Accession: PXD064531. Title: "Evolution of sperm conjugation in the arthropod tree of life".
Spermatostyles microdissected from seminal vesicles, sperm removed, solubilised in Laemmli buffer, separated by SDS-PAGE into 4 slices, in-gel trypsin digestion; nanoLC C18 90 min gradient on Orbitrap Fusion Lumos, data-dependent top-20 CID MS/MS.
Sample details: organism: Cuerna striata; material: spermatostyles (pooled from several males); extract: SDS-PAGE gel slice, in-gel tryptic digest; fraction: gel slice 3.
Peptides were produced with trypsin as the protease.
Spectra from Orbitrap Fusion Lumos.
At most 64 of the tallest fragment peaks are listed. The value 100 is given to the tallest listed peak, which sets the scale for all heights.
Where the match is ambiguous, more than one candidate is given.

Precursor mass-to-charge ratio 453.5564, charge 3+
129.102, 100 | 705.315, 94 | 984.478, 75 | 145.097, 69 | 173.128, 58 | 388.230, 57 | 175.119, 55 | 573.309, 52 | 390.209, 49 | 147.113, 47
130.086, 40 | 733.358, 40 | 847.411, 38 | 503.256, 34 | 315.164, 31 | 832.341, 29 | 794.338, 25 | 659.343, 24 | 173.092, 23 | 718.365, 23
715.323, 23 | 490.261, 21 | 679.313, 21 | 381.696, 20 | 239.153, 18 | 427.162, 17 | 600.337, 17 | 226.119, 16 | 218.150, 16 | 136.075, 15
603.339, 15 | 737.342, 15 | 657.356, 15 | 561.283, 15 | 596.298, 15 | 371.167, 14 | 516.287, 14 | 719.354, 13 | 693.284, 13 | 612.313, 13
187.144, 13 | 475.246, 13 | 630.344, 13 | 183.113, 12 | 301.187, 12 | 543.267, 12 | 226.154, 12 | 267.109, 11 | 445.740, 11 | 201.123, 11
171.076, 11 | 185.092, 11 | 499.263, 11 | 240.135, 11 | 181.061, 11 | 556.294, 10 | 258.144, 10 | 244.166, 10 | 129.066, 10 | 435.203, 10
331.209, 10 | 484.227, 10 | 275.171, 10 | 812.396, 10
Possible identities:
* TATTHEDLGTNAK: secure, 99%
Modified residues: none | Matched intensity: 35% | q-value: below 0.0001 | Measured neutral mass: 1357.647 Da | Residues whose order the peaks leave open: T1-A2, G9-N11
What each peak is: y1 at 147.113 | y2 at 218.150 | y5 at 490.261 | y6 at 603.339 | y7 at 718.365 | y8 at 847.411 | y9 at 984.478 | y10++ at 543.267 | b2 at 173.092 | b8++ at 435.203 | y1-H2O at 129.102 | y1-NH3 at 130.086 | y2-NH3 at 201.123 | y3-NH3 at 315.164 | y9-NH3++ at 484.227 | a2 at 145.097